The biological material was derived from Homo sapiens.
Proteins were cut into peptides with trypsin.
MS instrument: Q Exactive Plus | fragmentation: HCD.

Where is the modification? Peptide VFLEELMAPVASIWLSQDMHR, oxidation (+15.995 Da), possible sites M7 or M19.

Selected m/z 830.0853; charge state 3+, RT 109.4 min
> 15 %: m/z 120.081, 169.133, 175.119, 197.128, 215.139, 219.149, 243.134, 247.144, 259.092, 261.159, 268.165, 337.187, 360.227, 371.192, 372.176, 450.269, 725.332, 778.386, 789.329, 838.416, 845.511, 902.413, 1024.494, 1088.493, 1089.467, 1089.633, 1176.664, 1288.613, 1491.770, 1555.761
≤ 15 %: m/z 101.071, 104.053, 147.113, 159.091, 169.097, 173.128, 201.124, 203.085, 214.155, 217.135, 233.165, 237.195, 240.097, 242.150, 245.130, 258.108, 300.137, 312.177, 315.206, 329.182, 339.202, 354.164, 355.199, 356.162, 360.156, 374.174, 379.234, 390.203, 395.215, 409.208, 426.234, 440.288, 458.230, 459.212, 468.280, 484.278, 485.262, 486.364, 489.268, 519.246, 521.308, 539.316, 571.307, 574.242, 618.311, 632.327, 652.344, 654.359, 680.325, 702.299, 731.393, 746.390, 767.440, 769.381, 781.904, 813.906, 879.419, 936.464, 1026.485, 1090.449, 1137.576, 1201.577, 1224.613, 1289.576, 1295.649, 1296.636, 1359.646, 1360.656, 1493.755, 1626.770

Answer: M19 (VFLEELMAPVASIWLSQDM(+15.99)HR). The ions y6 at 789.329, y7 at 902.413 and y8 at 1088.493 fit M19 and not M7.

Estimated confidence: very high
Assigned peaks: imm. Q = 101.07; imm. M = 104.05; imm. F = 120.08; imm. W = 159.09; int(AP) = 169.10; int(PV-CO) = 169.13; int(SI-CO) = 173.13; y1 = 175.12; int(PV) = 197.13; int(SI) = 201.12; int(MA) = 203.09; int(LM-CO) = 217.14; a2 = 219.15; int(FL-CO) = 233.17; int(LM) = 245.13; b2 = 247.14; int(EE) = 259.09; int(FL) = 261.16; int(APV) = 268.17; int(MAP) = 300.14; y2 = 312.18; int(LSQ) = 329.18; int(APVA) = 339.20; int(LEE-H2O) = 354.16; int(PVAS) = 355.20; int(ELM-H2O) = 356.16; b3 = 360.23; int(LEE) = 372.18; int(ELM) = 374.17; int(FLE) = 390.20; y3-CH4SO = 395.22; y3 = 459.21; int(PVASI) = 468.28; int(LEEL) = 485.26; b4 = 489.27; int(FLEE) = 519.25; y4 = 574.24; b5 = 618.31; int(PVASIW) = 654.36; y11²⁺ = 680.33; y5 = 702.30; y6-CH4SO = 725.33; b6 = 731.39; y13-CH4SO²⁺ = 746.39; y13-H2O²⁺ = 769.38; y13²⁺ = 778.39; y14-CH4SO²⁺ = 781.90; y6 = 789.33; y14²⁺ = 813.91; y7-CH4SO = 838.42; y15²⁺ = 879.42; y7 = 902.41; y8-CH4SO = 1024.49; y8 = 1088.49; y9-CH4SO = 1137.58; y9 = 1201.58; y10-CH4SO = 1224.61; y10 = 1288.61; y11-CH4SO = 1295.65; y11 = 1359.65; y11 M+1 = 1360.66; y13-CH4SO = 1491.77; y13 = 1555.76
Probable second peptide in the scan: IEQLSPFPFDLLLK/2 at m/z 830.47, with y1 = 147.11; b2 = 243.13; b3 = 371.19; b4 = 484.28; y4 = 486.36; b5 = 571.31; y7 = 845.51; y9 = 1089.63; y10 = 1176.66